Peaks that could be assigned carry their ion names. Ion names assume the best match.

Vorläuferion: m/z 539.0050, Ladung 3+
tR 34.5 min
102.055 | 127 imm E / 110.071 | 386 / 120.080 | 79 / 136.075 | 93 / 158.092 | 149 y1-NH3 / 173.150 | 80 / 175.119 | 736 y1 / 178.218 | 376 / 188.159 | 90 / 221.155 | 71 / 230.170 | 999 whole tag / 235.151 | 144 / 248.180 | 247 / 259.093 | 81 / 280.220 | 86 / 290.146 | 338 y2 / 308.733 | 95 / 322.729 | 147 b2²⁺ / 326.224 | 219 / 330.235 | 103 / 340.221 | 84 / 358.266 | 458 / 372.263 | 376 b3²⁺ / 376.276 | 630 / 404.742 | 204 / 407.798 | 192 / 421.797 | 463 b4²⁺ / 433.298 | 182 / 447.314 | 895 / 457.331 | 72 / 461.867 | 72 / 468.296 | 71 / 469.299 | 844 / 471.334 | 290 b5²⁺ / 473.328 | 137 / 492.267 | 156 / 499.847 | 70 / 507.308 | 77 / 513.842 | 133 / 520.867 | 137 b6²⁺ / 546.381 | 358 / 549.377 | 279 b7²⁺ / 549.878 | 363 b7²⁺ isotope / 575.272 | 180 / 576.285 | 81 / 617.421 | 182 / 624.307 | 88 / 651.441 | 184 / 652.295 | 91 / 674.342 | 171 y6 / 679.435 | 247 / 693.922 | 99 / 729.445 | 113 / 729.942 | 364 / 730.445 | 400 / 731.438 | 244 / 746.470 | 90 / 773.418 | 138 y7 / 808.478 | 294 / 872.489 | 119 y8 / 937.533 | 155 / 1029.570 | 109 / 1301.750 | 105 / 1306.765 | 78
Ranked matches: {"(+229.16)-K(+229.16)GVVVVGVEDR": "very high"}
PTMs: a TMT 6/10/11-plex tag on the N-terminus and a TMT 6/10/11-plex tag on K1
Elemental formula: C66[13C]8H129N17[15N]2O20
Monoisotopic mass: 1613.9870 Da
Mass error: +3.8 ppm
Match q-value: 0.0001
Residues the ladder does not order: K1-G2, V8-E9

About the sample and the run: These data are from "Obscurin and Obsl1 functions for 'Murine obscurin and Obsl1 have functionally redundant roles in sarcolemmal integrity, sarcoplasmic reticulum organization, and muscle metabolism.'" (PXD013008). Source species: Mus musculus. Experimental condition: run type: fraction series; material: soleus muscle. For digestion, trypsin was used. For these measurements the instrument was LTQ Orbitrap Elite and fragmentation was done by HCD.